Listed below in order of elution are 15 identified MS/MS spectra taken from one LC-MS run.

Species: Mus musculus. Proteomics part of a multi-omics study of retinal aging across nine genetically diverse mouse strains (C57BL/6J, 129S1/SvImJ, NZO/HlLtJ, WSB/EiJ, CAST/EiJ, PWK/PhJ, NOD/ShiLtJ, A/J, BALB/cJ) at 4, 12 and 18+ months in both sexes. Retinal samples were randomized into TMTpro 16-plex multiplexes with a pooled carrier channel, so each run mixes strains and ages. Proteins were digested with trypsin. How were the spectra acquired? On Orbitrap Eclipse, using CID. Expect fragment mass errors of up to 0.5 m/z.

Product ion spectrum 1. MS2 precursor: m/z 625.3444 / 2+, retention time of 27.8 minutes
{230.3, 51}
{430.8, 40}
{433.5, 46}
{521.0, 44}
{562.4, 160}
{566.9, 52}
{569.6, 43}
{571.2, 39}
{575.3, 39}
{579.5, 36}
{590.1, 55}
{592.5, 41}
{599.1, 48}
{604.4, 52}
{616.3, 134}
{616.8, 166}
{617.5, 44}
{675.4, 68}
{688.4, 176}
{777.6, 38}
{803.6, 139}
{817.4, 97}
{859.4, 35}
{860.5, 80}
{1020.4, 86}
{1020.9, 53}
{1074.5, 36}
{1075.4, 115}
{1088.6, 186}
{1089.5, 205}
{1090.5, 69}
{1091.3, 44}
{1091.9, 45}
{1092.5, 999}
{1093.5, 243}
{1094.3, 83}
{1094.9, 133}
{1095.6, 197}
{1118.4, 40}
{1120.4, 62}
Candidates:
1) [TMTpro]-QELQGSQR (prob. 99%)
Calculated monoisotopic mass: 1248.6747 Da | From protein: Rootletin (Crocc, Q8CJ40) | Location: 1344-1351
Identified fragments:
433.5  b1+
562.4  b2+
575.3  y5+
616.3  parent-H2O++
675.4  b3+
688.4  y6+
803.6  b4+
817.4  y7+
860.5  b5+
1075.4  b7+

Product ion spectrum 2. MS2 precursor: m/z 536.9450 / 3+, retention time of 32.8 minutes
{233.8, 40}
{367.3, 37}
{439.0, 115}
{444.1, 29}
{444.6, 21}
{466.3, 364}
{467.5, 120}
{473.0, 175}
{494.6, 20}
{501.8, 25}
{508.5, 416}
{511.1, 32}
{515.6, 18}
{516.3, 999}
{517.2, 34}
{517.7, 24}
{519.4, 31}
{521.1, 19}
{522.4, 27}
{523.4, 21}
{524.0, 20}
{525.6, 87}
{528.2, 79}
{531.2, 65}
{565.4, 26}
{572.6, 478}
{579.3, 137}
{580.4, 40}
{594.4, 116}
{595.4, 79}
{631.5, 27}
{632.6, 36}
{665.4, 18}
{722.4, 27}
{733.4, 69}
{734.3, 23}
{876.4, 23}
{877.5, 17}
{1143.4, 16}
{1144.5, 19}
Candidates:
1) [TMTpro]-GGC[Carbamidomethyl]PGPGGAGAPPPR (prob. 99%)
Calculated monoisotopic mass: 1607.8163 Da | From protein: Phosphatidate cytidylyltransferase 1 (Cds1, P98191) | Location: 8-22
Identified fragments:
233.8  y4++
439.0  y10++
466.3  y4+
473.0  b8++
508.5  b9++
519.4  y5-H2O+
531.2  parent-H2O+++
572.6  b11++
579.3  b3+
580.4  b3+ 13C
594.4  y6+
665.4  y7+
722.4  y8+
733.4  b5+
734.3  b5+ 13C
876.4  y10+

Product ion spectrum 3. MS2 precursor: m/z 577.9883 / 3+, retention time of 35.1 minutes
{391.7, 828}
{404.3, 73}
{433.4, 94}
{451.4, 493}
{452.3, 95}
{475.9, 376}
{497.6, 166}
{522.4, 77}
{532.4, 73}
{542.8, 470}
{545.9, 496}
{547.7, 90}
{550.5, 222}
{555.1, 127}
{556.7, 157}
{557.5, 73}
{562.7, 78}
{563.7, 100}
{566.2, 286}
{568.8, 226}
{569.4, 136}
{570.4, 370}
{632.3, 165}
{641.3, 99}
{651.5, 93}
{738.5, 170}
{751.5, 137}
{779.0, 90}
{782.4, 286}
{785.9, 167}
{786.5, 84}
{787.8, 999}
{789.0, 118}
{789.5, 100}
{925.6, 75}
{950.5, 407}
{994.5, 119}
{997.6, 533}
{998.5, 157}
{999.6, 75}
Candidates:
1) [TMTpro]-QHPDPDSTVK[TMTpro] (prob. 99%)
Calculated monoisotopic mass: 1730.9448 Da | From protein: Lipopolysaccharide-responsive and beige-like anchor protein (Lrba, Q9ESE1) | Location: 803-812
Identified fragments:
391.7  b4++
433.4  b1+ or y1-H2O+
451.4  y1+
452.3  y1+ 13C
475.9  y6++
497.6  b6++
550.5  y2+
570.4  b2+
632.3  b9-H2O++
641.3  b9++ or y9-H2O++
651.5  y3+
738.5  y4+
782.4  b4+
950.5  y6+
994.5  b6+

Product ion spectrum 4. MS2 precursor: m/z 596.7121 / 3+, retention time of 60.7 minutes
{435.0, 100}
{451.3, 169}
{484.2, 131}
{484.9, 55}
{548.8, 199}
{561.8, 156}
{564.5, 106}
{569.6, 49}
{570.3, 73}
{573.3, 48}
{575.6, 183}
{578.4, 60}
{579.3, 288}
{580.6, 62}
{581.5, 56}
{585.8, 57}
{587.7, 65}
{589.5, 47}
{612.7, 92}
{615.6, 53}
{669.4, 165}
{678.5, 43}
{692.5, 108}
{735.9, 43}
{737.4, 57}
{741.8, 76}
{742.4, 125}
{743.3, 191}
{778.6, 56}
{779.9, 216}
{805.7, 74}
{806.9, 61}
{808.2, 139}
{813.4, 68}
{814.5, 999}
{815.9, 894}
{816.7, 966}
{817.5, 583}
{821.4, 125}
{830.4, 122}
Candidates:
1) [TMTpro]-K[TMTpro]MVEQLK[TMTpro] (prob. 90%)
Calculated monoisotopic mass: 1787.1161 Da | From protein: Guanine nucleotide-binding protein G(I)/G(S)/G(O) subunit gamma-3 (Gng3, P63216) | Location: 18-24
Identified fragments:
435.0  b2++
451.3  y1+
548.8  b4++
564.5  y2+
669.4  b6++
692.5  y3+
821.4  y4+

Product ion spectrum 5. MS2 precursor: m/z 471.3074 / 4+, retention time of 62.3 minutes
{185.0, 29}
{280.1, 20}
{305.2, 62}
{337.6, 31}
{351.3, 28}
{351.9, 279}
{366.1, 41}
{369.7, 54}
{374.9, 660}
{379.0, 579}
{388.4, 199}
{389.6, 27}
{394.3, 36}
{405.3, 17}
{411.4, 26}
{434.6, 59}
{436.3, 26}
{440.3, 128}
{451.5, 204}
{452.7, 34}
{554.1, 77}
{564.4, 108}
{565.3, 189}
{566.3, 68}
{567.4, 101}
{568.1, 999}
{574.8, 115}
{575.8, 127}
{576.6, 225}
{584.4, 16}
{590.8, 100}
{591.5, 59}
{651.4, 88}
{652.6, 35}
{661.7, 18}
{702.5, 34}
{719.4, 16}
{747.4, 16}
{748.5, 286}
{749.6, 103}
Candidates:
1) [TMTpro]-FIHK[TMTpro]PSLK[TMTpro] (prob. 99%)
Calculated monoisotopic mass: 1881.2022 Da | From protein: Alpha-1,3/1,6-mannosyltransferase ALG2 (Alg2, Q9DBE8) | Location: 376-383
Identified fragments:
351.9  b3++
374.9  y4++
379.0  b4+++
440.3  b6+++ or y6+++
451.5  y1+
564.4  y2+
565.3  b2+
566.3  b2+ 13C
568.1  b4++
590.8  y5++
651.4  y3+
652.6  y3+ 13C
702.5  b3+
748.5  y4+
749.6  y4+ 13C

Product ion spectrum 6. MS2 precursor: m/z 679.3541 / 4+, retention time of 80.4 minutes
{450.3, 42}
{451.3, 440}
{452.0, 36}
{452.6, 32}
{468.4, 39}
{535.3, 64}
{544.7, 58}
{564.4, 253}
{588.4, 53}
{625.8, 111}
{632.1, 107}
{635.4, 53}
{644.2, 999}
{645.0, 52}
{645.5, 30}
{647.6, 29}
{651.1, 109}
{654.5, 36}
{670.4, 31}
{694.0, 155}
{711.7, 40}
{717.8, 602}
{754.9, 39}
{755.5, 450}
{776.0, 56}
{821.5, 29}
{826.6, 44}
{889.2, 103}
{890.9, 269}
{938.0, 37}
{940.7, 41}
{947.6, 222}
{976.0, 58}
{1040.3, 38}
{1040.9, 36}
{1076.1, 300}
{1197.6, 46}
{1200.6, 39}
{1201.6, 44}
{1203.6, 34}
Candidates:
1) [TMTpro]-HIDC[Carbamidomethyl]ASVYGNETEIGEALK[TMTpro] (prob. 99%)
Calculated monoisotopic mass: 2713.3878 Da
Identified fragments:
451.3  y1+
564.4  y2+
625.8  b8++
635.4  y3+
647.6  y9++
654.5  b9++
670.4  b3+
776.0  b11++
821.5  y5+
826.6  b12++
890.9  b13++
947.6  b14++
976.0  b15++
1076.1  b17++

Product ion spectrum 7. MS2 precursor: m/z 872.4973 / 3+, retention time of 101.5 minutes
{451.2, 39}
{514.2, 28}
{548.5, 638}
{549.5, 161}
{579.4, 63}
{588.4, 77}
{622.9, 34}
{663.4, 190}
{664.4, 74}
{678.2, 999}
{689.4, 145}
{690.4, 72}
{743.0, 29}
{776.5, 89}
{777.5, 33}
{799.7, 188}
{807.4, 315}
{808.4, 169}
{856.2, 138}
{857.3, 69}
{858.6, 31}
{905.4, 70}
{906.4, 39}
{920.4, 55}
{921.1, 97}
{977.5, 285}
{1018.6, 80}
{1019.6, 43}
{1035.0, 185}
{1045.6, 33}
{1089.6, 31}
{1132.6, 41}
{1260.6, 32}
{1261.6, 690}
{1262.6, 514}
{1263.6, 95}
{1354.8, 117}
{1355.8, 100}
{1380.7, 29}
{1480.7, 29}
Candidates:
1) [TMTpro]-ALVTPASTSEPPAALELDPK[TMTpro] (prob. 99%)
Calculated monoisotopic mass: 2614.4715 Da | From protein: Receptor expression-enhancing protein 6 (Reep6, Q9JM62) | Location: 182-201
Identified fragments:
451.2  y1+
548.5  y2+
549.5  y2+ 13C
588.4  b3+
663.4  y3+
664.4  y3+ 13C
678.2  y10++
689.4  b4+
690.4  b4+ 13C
776.5  y4+
777.5  y4+ 13C
799.7  b14++
856.2  b15++
905.4  y5+
906.4  y5+ 13C
920.4  b16++
977.5  b17++
1018.6  y6+
1019.6  y6+ 13C
1035.0  b18++
1045.6  b8+
1089.6  y7+
1132.6  b9+
1261.6  b10+
1262.6  b10+ 13C
1354.8  y10+
1355.8  y10+ 13C

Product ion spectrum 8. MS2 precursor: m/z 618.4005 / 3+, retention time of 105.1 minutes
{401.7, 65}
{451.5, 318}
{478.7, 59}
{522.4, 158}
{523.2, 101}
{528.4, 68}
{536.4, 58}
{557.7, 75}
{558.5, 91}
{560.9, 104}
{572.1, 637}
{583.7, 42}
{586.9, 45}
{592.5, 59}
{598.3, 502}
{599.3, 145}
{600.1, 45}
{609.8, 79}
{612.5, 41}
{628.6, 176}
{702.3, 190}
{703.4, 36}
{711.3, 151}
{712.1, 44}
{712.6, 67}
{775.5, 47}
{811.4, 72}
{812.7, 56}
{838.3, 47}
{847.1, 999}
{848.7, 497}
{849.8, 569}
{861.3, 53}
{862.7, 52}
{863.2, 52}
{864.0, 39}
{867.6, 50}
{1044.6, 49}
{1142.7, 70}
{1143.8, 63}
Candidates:
1) [TMTpro]-LRVEALGVIFK[TMTpro] (prob. 99%)
Calculated monoisotopic mass: 1852.1795 Da | From protein: Cone cGMP-specific 3',5'-cyclic phosphodiesterase subunit alpha' (Pde6c, Q91ZQ1) | Location: 28-38
Identified fragments:
401.7  b4++
451.5  y1+
522.4  b7++
572.1  b8++
598.3  y2+
599.3  y2+ 13C
612.5  parent-H2O+++
628.6  b9++
702.3  b10++
711.3  y3+
867.6  y5+
1142.7  b8+
1143.8  b8+ 13C

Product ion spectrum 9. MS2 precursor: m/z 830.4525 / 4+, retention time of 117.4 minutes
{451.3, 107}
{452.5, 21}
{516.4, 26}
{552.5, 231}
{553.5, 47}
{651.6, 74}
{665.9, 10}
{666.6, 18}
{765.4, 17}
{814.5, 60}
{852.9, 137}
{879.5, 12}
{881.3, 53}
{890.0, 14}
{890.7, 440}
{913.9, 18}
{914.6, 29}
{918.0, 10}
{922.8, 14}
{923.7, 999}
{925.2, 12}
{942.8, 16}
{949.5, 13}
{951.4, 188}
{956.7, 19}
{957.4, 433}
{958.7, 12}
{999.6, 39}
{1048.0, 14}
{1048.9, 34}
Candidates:
1) [TMTpro]-VPGLLHHLASMDYSAVVSEEDLVTK[TMTpro] (prob. 90%)
Calculated monoisotopic mass: 3317.7827 Da
Identified fragments:
451.3  y1+
452.5  y1+ 13C
552.5  y2+
553.5  y2+ 13C
651.6  y3+
814.5  b20+++

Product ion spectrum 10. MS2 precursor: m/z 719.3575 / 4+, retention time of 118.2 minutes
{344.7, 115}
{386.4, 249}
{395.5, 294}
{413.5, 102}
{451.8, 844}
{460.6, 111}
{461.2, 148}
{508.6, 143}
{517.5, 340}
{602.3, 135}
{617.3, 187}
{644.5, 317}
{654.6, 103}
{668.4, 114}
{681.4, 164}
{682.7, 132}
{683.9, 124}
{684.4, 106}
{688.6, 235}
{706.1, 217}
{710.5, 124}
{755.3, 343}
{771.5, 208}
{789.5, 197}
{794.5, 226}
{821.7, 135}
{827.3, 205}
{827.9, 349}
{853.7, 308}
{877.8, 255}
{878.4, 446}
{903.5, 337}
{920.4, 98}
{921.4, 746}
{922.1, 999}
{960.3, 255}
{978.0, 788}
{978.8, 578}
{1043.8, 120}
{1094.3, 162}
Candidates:
1) [TMTpro]-AAGLATMISTMRPDIDNMDEYVR (prob. 90%)
Calculated monoisotopic mass: 2873.4046 Da | From protein: Splicing factor 3B subunit 1 (Sf3b1, Q99NB9) | Location: 603-625
Identified fragments:
617.3  b4+
681.4  y5+
688.6  b5+
755.3  b12++
771.5  b6-H2O+
789.5  b6+
794.5  y6-H2O+ or b13-H2O++
827.3  y13++
877.8  y14++
920.4  b7+
921.4  y15++
978.0  y16++
1043.8  y17++
1094.3  y18++

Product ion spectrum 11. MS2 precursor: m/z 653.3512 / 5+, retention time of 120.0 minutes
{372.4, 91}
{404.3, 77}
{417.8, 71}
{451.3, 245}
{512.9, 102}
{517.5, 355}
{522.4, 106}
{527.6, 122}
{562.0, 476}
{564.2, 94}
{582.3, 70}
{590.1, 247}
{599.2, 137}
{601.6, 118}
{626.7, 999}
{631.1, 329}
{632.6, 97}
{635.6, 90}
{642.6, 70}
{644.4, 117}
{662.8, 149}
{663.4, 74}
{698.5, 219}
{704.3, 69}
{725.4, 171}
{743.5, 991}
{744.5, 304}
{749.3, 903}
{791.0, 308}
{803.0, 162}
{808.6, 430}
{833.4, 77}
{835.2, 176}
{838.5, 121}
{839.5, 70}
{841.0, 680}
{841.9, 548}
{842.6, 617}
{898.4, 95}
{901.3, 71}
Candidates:
1) [TMTpro]-VLPEPPSAEDQLWTAPELLRDPSLER (prob. 90%)
Calculated monoisotopic mass: 3261.7206 Da | From protein: Retinal guanylyl cyclase 1 (Gucy2e, P52785) | Location: 699-724
Identified fragments:
404.3  b1+
517.5  b2+
562.0  y14+++
601.6  y5+
698.5  y6-H2O+ or y12++
743.5  b4+
744.5  b4+ 13C
749.3  y13++
808.6  y21+++

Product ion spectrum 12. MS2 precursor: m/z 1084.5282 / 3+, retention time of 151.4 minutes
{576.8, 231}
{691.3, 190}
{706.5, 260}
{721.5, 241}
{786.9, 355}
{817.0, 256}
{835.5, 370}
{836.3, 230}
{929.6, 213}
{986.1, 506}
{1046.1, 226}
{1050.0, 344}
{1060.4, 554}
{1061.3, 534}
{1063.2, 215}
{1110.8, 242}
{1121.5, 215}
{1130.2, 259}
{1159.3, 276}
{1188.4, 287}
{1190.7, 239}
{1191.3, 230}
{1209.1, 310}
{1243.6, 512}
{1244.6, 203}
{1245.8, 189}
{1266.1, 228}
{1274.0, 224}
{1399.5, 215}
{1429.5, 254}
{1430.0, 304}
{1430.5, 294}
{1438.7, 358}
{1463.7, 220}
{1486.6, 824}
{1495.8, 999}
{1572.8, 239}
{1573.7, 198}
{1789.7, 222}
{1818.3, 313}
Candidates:
1) [TMTpro]-ATVDPNDILSELSEC[Carbamidomethyl]LINQEC[Carbamidomethyl]EEIR (prob. 90%)
Calculated monoisotopic mass: 3250.5658 Da | From protein: Antiviral innate immune response receptor RIG-I (Rigi, Q6Q899) | Location: 116-140
Identified fragments:
691.3  b4+
706.5  y5+
786.9  b12++
835.5  y6+
836.3  y6+ 13C
1190.7  y9+
1209.1  b19++
1243.6  b9+
1244.6  b9+ 13C
1274.0  b20++
1438.7  y24++
1463.7  y11+
1572.8  b12+
1573.7  b12+ 13C

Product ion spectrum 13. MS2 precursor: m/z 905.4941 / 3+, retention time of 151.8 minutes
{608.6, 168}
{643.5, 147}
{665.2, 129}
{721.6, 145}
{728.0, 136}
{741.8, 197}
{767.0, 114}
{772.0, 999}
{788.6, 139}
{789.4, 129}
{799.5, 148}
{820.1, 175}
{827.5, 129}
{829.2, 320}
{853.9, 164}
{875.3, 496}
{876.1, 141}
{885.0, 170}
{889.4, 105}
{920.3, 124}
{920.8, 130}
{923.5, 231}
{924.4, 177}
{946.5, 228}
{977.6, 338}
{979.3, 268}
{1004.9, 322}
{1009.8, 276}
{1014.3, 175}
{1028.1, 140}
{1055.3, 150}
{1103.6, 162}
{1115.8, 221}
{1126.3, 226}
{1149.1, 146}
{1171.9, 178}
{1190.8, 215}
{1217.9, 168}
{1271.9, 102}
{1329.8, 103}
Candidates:
1) [TMTpro]-ADTNLGNILLNVLIAPNMPC[Carbamidomethyl]TR (prob. 90%)
Calculated monoisotopic mass: 2713.4580 Da | From protein: Nuclear pore complex protein Nup50 (Nup50, Q9JIH2) | Location: 395-416
Identified fragments:
772.0  b12++
875.3  y7+
885.0  b14++
920.8  b15++
946.5  y8+
1004.9  y18++
1103.6  b8+
1329.8  b10+

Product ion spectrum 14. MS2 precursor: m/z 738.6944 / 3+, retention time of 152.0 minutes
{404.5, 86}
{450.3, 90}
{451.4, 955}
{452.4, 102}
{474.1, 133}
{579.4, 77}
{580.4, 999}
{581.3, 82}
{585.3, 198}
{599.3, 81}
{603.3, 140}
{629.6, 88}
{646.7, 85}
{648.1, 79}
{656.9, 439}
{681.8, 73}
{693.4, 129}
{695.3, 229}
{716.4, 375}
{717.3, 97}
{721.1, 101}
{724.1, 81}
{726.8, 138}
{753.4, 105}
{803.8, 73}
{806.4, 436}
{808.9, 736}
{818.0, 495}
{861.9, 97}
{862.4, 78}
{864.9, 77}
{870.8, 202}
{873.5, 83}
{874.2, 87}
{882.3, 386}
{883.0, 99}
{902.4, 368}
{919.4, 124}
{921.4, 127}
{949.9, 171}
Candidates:
1) [Acetyl]-SWGTELWDQFDNLEK[TMTpro] (prob. 99%)
Calculated monoisotopic mass: 2213.0602 Da | From protein: Formin-binding protein 1 (Fnbp1, Q80TY0) | Location: 2-16
Identified fragments:
404.5  y4++
451.4  y1+
452.4  y1+ 13C
580.4  y2+
581.3  y2+ 13C
585.3  b5-H2O+
599.3  y7++
603.3  b5+
646.7  b10++
648.1  y8-H2O++
656.9  y8++
693.4  y3+
695.3  b11-H2O++
716.4  b6+
717.3  b6+ 13C
806.4  y10++
808.9  b13-H2O++
818.0  b13++
870.8  y11++
873.5  b14-H2O++
882.3  b14++
902.4  b7+
921.4  y12++
949.9  y13++

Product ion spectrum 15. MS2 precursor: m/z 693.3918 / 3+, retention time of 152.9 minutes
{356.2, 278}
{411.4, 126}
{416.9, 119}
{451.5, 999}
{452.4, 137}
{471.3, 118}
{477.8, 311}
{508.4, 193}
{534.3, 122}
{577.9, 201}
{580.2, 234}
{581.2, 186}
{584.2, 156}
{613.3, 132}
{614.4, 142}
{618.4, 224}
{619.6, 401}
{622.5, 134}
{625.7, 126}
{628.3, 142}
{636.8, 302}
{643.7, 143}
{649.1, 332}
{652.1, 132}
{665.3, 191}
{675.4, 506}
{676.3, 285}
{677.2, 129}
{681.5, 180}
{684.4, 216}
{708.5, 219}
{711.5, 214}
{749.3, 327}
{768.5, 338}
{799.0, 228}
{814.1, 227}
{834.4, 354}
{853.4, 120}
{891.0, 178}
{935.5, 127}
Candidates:
1) [Acetyl]-AALLAVNSAASLWGPYK[TMTpro] (prob. 99%)
Calculated monoisotopic mass: 2077.1533 Da | From protein: Nucleoporin 205 (Nup205, B9EJ54) | Location: 2-18
Identified fragments:
411.4  b4+
451.5  y1+
452.4  y1+ 13C
477.8  y5++
577.9  y7++
613.3  y8++
614.4  y2+
649.1  y9++
675.4  b14-H2O++
684.4  b14++
711.5  y3+
749.3  y11++
768.5  y4+
799.0  y12++
834.4  y13++
853.4  b9+
891.0  y14++